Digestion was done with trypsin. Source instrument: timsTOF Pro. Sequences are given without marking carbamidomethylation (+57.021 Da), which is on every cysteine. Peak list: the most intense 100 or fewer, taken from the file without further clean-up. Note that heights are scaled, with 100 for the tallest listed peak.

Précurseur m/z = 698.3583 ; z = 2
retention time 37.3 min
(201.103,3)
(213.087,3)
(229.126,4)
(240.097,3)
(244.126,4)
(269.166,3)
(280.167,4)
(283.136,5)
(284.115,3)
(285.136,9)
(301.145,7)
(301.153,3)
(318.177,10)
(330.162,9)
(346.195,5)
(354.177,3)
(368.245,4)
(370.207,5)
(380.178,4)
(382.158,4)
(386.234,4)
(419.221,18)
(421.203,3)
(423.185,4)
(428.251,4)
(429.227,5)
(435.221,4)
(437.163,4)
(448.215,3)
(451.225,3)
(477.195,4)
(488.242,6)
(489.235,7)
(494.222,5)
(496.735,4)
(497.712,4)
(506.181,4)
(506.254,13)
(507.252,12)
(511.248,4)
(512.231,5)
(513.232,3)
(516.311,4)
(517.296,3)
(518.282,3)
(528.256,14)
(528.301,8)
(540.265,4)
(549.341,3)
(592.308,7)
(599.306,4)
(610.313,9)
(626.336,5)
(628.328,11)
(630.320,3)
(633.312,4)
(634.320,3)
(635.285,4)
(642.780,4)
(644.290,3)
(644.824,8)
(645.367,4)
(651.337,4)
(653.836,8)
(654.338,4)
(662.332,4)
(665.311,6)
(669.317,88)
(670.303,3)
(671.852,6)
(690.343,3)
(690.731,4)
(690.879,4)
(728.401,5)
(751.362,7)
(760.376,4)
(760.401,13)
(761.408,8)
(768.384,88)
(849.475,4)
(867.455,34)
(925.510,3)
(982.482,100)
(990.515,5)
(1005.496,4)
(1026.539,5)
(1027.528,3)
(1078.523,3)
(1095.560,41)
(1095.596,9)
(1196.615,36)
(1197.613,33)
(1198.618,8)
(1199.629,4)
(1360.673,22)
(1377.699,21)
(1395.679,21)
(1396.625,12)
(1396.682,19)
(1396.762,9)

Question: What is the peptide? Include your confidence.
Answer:
- AQTLDVVYSTGNK, probability 0.99

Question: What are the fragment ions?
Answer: [(318.177, "y3"), (419.221, "y4"), (506.254, "y5"), (669.317, "y6"), (768.384, "y7"), (867.455, "y8"), (982.482, "y9"), (1095.560, "y10"), (1196.615, "y11"), (301.153, "b3"), (628.328, "b6"), (1078.523, "b10"), (244.126, "y2-NH3"), (488.242, "y5-H2O"), (489.235, "y5-NH3"), (751.362, "y7-NH3"), (653.836, "y12-H2O^2+"), (283.136, "b3-H2O"), (511.248, "b5-H2O"), (512.231, "b5-NH3"), (610.313, "b6-H2O"), (330.162, "internal-TLD"), (513.232, "b5-NH3 isotope"), (654.338, "y12-H2O^2+ isotope"), (1197.613, "y11 isotope"), (1198.618, "y11 2nd isotope"), (1199.629, "y11 3rd isotope")]

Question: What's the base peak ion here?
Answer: Assignment for m/z 982.482: y9, i.e. the last 9 residues (DVVYSTGNK), charge 1+.